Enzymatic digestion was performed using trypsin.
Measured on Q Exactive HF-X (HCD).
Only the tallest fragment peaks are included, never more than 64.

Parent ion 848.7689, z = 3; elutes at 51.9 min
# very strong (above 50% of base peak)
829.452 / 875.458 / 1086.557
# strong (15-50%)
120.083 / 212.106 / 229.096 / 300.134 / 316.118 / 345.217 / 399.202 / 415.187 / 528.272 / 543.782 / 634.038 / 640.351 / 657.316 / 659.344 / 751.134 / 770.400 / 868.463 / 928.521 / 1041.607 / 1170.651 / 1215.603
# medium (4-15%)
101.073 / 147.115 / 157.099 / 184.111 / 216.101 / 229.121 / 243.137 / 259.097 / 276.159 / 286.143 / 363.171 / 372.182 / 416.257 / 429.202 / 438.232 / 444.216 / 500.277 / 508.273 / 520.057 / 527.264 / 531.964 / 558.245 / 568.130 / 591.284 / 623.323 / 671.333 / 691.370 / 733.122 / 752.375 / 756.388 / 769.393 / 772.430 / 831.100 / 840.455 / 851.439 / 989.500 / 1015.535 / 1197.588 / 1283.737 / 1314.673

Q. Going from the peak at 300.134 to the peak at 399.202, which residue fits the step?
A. The step is 99.068; valine (V) has residue mass 99.068 and matches it.

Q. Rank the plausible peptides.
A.
#1 NNAVQIEVFSQVEPNPSTNTVEK 99%

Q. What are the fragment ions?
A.
101.07 immonium Q
120.08 immonium F
147.12 y1
184.11 internal-PN-28
212.11 internal-PN
216.10 internal-SQ
229.10 b2
229.12 internal-EV
243.14 internal-IE
276.16 y2
300.13 b3
363.17 internal-FSQ
399.20 b4
438.23 y8^2
444.22 internal-SQVE
527.26 b5
543.78 y10^2
623.32 b6-17
640.35 b6
691.37 y6
769.39 b7
851.44 b8-17
868.46 b8
875.46 y8
989.50 y9
1015.54 b9
1086.56 y10
1197.59 y11-18
1215.60 y11
1314.67 y12
Likely interfering peptide: VGEEIEIVGINEAPTK (2+, m/z 849.46): b2 157.10, b3 286.14, y3 345.22, b4 415.19, y4 416.26, b5 528.27, b6 657.32, y6 659.34, b7 770.40, y7 772.43, y8 829.45, y9 928.52, y10 1041.61, y11 1170.65, y12 1283.74